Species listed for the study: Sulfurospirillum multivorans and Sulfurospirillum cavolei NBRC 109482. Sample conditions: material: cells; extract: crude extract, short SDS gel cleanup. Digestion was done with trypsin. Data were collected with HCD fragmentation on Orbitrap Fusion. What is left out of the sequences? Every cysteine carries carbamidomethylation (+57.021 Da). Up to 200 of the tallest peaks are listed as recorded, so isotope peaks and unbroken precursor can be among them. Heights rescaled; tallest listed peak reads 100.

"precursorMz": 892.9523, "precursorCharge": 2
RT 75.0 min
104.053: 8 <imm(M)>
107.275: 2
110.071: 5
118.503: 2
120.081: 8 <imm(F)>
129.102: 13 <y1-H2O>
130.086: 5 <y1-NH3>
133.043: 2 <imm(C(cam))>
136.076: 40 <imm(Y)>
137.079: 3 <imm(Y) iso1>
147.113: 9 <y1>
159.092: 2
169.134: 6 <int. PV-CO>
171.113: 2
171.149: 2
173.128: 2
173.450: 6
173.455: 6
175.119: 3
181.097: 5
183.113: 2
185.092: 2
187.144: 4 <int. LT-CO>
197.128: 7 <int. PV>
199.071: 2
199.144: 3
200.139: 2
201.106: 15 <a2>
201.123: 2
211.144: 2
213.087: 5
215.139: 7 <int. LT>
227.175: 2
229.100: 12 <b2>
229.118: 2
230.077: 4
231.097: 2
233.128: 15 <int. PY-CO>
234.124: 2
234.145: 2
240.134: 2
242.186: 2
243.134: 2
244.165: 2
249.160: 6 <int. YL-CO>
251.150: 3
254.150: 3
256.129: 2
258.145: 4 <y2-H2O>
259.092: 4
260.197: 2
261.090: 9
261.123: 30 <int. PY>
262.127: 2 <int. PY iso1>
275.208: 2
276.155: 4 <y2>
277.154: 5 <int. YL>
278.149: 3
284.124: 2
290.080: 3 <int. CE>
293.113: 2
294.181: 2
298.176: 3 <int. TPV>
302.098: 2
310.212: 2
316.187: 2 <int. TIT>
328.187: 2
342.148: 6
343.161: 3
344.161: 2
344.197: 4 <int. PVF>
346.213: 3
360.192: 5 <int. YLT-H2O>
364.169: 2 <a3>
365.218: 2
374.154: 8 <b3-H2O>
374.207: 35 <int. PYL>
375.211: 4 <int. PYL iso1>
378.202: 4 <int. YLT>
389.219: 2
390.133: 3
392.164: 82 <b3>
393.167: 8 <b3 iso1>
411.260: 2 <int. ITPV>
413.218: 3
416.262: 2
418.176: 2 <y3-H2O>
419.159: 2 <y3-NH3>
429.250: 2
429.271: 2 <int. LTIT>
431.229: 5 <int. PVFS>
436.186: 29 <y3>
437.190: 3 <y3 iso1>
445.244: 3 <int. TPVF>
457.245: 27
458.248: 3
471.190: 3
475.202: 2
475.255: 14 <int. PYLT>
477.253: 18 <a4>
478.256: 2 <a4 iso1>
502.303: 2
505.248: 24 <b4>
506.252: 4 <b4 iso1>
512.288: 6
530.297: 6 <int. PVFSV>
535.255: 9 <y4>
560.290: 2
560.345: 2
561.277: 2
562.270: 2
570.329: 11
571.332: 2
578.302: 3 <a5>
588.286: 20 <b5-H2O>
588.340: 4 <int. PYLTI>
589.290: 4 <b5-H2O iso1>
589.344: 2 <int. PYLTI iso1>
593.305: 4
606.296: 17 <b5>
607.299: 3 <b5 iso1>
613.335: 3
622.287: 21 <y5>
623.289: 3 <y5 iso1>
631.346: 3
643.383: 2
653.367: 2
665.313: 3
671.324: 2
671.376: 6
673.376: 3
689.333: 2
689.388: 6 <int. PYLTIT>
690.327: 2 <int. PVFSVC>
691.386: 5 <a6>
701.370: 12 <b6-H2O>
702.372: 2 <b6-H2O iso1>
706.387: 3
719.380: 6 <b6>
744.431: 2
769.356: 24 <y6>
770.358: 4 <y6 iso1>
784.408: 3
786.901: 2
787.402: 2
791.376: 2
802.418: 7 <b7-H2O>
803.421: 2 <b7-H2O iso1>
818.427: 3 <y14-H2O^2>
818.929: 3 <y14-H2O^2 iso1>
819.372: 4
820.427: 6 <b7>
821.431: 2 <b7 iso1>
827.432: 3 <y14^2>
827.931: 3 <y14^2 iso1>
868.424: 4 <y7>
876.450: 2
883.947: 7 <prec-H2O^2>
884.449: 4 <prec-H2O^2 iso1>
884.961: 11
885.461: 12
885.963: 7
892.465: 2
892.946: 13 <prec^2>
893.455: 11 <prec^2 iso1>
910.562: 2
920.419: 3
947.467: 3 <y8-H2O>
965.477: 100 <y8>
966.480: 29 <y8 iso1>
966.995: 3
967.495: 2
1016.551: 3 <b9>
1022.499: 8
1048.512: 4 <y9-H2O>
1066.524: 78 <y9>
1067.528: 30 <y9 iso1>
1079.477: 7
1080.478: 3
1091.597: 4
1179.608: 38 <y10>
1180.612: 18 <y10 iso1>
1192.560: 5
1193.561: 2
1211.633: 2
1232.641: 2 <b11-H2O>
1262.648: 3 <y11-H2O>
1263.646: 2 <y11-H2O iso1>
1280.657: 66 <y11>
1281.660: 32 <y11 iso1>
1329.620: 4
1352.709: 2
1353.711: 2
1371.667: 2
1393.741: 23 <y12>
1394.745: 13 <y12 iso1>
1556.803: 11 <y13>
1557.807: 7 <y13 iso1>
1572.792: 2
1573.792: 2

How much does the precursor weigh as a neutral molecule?
Evaluating 2 × (m/z − 1.00728) gives 1783.890 Da.

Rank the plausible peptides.
MPYLTITPVFSVCEK
Chance of being right: 99%
Lower-ranked matches: -

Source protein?
Ribonucleoside triphosphate reductase (CFH80_03335, A0A2D3W9Z2, Sulfurospirillum cavolei), residues 451 to 465; number of other genes with the same peptide: 1.